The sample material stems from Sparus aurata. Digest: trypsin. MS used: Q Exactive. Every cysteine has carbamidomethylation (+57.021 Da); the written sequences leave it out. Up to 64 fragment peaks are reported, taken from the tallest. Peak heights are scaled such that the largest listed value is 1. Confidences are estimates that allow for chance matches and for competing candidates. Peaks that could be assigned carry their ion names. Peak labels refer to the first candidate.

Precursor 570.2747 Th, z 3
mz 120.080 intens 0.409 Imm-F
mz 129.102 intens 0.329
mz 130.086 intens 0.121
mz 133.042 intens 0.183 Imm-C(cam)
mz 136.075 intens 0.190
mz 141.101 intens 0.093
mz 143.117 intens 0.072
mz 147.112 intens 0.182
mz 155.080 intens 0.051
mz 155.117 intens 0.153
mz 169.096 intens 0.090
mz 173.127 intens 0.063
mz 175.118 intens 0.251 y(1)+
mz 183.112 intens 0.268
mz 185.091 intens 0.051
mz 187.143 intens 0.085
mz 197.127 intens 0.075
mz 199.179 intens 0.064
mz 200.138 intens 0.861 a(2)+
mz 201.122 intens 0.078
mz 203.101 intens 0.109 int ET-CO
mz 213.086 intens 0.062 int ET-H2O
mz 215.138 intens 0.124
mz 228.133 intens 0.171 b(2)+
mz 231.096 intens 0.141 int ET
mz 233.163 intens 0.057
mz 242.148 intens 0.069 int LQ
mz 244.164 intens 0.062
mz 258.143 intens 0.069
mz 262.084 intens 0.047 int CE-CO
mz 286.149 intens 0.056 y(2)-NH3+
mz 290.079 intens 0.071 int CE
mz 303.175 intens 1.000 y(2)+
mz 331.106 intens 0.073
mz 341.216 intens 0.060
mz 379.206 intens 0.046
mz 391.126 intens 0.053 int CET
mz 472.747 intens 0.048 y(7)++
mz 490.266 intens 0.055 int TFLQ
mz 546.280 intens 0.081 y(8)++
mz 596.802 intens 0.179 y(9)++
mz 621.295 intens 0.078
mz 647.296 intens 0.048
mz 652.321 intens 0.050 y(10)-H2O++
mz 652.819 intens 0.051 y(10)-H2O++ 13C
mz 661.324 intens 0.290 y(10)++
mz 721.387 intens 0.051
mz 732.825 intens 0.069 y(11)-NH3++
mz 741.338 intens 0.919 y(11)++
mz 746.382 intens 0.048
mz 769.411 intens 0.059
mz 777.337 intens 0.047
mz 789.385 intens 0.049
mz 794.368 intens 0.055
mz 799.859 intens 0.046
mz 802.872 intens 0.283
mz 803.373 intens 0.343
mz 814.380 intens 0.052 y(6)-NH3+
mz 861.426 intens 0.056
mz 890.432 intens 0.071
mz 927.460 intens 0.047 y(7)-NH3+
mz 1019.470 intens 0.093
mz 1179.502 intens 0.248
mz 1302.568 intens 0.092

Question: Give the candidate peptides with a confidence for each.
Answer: NLCETFLQERDQR (confidence 99%)

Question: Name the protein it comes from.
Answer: Tripartite motif containing 35-12 (A0A671XAA2), residues 66 to 78; the same sequence is also encoded elsewhere (other genes: 21).

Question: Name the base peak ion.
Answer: m/z 303.175 is due to y(2)+, that is, the last 2 residues (QR), charge 1+.

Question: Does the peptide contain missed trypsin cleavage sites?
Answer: missed=1; after R10.